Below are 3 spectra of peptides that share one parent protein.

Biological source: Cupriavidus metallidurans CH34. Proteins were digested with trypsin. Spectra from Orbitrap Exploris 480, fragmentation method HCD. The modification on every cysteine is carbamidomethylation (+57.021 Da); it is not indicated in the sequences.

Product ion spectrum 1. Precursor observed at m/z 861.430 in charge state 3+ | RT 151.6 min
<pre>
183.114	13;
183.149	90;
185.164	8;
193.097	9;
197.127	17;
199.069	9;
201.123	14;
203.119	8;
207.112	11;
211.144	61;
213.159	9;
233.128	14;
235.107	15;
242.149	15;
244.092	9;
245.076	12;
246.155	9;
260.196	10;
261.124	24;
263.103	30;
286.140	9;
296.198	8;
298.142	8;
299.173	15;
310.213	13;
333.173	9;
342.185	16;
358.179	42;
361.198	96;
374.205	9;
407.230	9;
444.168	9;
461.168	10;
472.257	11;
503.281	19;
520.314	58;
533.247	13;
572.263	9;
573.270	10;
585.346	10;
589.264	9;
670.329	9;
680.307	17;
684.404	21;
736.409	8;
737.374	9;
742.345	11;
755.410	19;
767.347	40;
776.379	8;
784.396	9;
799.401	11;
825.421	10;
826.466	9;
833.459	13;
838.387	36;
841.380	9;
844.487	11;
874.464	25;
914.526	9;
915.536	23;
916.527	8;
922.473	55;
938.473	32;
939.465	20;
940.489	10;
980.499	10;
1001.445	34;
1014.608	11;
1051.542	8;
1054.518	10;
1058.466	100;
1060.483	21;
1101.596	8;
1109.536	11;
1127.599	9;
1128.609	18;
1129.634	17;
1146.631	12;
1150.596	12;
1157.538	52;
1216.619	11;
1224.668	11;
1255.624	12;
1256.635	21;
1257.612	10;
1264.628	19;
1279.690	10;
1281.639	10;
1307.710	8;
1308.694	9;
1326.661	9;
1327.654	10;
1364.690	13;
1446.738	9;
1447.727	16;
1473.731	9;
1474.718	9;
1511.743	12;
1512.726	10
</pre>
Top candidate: AGFPVLVAQDEAGAVVGYASFGDWR
Probability correct: 99%
Interpreted peaks: 299.173 internal VAQ, 310.213 internal PVL, 361.198 y2, 472.257 b5, 533.247 y4, 585.346 b6, 680.307 y5, 684.404 b7, 767.347 y6, 838.387 y7, 841.380 y16-H2O++, 1001.445 y8, 1058.466 y9, 1157.538 y10, 1255.624 b13, 1326.661 b14, 1327.654 y12

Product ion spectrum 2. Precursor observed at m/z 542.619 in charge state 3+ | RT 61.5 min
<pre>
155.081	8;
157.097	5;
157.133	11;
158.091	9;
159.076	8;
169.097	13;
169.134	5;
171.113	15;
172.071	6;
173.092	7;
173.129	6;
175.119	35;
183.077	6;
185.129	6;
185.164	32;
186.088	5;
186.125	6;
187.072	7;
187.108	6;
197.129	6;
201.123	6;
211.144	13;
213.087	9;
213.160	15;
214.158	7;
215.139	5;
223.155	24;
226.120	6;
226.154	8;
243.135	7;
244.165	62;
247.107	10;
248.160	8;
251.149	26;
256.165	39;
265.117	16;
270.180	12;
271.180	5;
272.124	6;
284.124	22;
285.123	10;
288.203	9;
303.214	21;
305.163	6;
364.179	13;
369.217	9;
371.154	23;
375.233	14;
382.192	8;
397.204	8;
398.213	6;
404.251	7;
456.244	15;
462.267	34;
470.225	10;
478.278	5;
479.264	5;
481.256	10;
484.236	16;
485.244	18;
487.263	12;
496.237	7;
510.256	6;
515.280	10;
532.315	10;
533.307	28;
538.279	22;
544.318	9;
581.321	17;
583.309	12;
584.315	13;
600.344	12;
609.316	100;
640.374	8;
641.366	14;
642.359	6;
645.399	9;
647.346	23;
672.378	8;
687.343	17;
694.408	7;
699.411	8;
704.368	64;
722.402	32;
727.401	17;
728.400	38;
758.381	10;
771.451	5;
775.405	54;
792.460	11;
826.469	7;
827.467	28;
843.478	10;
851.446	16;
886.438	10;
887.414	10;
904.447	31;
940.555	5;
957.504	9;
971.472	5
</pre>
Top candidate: HIMVGAIEAGNASSIR
Probability correct: 99%
Interpreted peaks: 157.097 internal VG, 157.133 internal AI-CO, 158.091 y1-NH3, 159.076 internal AS, 172.071 internal GN, 173.129 internal SI-CO, 175.119 y1, 185.129 internal AI, 186.088 internal NA, 201.123 internal SI, 215.139 internal IE-CO, 223.155 a2, 243.135 internal IE, 251.149 b2, 271.180 y2-NH3, 288.203 y2, 305.163 b6++, 364.179 b3-H2O, 375.233 y3, 382.192 b3, 462.267 y4, 481.256 b4, 533.307 y5, 538.279 b5, 581.321 a6, 609.316 b6, 647.346 y6, 687.343 y7-NH3, 694.408 a7, 704.368 y7, 722.402 b7, 758.381 y8-NH3, 775.405 y8, 851.446 b8, 886.438 y9-H2O, 887.414 y9-NH3, 904.447 y9

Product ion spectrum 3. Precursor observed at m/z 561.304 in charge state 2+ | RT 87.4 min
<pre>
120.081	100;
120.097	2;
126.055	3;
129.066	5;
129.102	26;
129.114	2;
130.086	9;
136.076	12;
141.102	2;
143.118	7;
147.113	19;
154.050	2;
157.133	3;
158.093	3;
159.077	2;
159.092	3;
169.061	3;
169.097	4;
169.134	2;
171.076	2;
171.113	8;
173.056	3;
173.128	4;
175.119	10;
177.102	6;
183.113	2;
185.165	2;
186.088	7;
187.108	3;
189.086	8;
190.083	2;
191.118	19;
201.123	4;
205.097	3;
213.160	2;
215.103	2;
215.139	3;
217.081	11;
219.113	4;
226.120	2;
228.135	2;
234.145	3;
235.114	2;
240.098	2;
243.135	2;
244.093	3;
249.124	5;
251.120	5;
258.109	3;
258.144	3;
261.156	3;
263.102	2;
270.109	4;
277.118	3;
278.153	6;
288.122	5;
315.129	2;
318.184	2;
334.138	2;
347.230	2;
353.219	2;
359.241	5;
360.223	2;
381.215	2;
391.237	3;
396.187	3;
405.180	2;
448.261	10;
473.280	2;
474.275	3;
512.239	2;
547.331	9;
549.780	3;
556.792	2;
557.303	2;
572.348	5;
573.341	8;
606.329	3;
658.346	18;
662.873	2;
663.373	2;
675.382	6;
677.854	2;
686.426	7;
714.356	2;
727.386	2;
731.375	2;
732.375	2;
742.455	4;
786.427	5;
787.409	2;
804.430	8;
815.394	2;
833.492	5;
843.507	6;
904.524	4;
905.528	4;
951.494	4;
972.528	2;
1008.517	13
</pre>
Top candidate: LGFEQVGLMK
Probability correct: 99%
Interpreted peaks: 120.081 immonium F, 129.102 y1-H2O, 130.086 y1-NH3, 143.118 a2, 147.113 y1, 171.113 b2, 278.153 y2, 318.184 b3, 334.138 internal GFE, 391.237 y3, 405.180 internal FEQ, 448.261 y4, 547.331 y5, 675.382 y6, 714.356 b7-NH3, 731.375 b7, 786.427 y7-H2O, 787.409 y7-NH3, 804.430 y7, 951.494 y8, 1008.517 y9

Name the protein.
Acetyltransferase, GNAT family (Rmet_5068, Q1LD46).

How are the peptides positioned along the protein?
AGFPVLVAQDEAGAVVGYASFGDWR (39-63), HIMVGAIEAGNASSIR (105-120), LGFEQVGLMK (125-134).

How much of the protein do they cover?
51/164 residues (31%).